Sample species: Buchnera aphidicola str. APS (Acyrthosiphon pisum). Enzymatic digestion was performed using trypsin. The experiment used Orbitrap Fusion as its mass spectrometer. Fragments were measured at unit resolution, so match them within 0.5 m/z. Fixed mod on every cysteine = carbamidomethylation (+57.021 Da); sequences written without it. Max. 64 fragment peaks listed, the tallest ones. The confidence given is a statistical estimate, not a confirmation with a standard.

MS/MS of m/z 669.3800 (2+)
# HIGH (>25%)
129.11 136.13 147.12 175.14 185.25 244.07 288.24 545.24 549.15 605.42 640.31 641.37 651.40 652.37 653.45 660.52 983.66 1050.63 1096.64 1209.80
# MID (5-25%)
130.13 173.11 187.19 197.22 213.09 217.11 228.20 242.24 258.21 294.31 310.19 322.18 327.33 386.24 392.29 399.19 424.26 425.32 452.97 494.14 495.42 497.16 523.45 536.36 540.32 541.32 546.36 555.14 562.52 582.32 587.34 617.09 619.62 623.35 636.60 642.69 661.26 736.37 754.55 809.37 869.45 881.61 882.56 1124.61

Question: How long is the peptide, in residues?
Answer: Its length is 11 residues.

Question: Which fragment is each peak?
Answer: 175.14 = y1 +R, 288.24 = y2 +L, 653.45 = y5 +HLD, 869.45 = y7 +SE, 983.66 = y8 +N, 1096.64 = y9 +I, 549.15 = y9^2, 1209.80 = y10 +I, 605.42 = y10^2, 242.24 = b2 +KI, 1050.63 = b9, 386.24 = y3-NH3, 327.33 = a3, 660.52 = prec-H2O^2

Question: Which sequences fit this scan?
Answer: KIINSEHLDLR
Est. probability: 99%

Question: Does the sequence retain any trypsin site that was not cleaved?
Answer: 1, on the C-terminal side of K1.

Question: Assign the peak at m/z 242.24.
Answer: m/z 242.24 = b2; the first 2 residues (KI), charge 1+.

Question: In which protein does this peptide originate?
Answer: Translation initiation factor IF-2 (infB, P57458), residues 731 to 741.